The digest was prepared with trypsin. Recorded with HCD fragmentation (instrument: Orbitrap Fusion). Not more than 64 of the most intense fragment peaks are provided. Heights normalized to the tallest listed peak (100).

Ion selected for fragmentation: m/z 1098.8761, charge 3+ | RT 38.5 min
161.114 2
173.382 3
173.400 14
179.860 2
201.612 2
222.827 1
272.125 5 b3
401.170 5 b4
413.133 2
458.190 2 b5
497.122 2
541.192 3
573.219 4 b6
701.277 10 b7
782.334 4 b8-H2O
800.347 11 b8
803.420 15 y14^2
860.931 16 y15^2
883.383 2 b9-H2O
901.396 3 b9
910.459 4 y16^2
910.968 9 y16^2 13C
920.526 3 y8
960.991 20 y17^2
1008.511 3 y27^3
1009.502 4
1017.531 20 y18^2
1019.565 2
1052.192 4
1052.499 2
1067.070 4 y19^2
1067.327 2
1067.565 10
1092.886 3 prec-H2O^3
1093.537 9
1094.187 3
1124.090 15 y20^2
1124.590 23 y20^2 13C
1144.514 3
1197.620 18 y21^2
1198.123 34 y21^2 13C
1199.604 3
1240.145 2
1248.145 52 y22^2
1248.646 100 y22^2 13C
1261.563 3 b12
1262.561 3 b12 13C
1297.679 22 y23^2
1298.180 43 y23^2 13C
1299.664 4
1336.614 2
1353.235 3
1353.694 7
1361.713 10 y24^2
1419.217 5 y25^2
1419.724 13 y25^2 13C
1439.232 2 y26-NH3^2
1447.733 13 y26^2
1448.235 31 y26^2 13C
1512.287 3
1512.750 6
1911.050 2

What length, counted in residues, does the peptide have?
A total of 30 residues.

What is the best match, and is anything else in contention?
AAEEGDQVTFNVITVDGEREDVVTPYLTAR - confident, 99%